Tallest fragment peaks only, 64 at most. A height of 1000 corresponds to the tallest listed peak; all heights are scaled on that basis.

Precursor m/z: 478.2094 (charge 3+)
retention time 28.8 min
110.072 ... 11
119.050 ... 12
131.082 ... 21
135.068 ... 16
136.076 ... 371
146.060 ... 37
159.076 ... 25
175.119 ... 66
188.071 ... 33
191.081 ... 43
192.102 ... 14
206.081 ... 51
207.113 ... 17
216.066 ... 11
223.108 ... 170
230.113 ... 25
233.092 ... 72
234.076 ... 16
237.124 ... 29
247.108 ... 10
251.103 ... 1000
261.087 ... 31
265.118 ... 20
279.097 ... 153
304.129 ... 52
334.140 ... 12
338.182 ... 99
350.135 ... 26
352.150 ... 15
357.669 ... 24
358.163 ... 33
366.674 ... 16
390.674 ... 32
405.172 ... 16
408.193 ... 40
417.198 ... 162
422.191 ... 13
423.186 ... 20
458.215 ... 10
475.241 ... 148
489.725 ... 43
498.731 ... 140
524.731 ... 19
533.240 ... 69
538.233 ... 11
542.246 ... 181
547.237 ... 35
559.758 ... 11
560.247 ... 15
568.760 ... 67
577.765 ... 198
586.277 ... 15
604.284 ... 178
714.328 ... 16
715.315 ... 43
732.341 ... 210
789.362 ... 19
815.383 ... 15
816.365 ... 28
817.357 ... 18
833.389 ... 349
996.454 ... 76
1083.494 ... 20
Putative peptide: DYASYTQEHYR
Match probability: 0.99
Mods: none; Theoretical neutral mass: 1431.6055 Da; Precursor error: +0.6 ppm; Matched intensity: 85%; From protein: Protein-lysine methyltransferase METTL21C (METTL21C, Q5VZV1); Location: 62-72; Neutral mass: 1431.606 Da; Order taken from the database: D1-Y2
Annotated peaks:
175.119: y1
338.182: y2
475.241: y3
604.284: y4
732.341: y5
366.674: y5^2
833.389: y6
417.198: y6^2
996.454: y7
498.731: y7^2
1083.494: y8
542.246: y8^2
577.765: y9^2
279.097: b2
350.135: b3
458.215: y3-17
586.277: y4-18
714.328: y5-18
715.315: y5-17
357.669: y5-18^2
358.163: y5-17^2
815.383: y6-18
816.365: y6-17
408.193: y6-18^2
489.725: y7-18^2
533.240: y8-18^2
568.760: y9-18^2
261.087: b2-18
251.103: a2
131.082: int. AS-28
159.076: int. AS
230.113: int. TQ
237.124: int. YT-28
247.108: int. YT-18
265.118: int. YT
334.140: int. SYT-18
352.150: int. SYT
423.186: int. ASYT
110.072: imm. H
136.076: imm. Y

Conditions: organism=Homo sapiens. MS/MS fragmentation: HCD.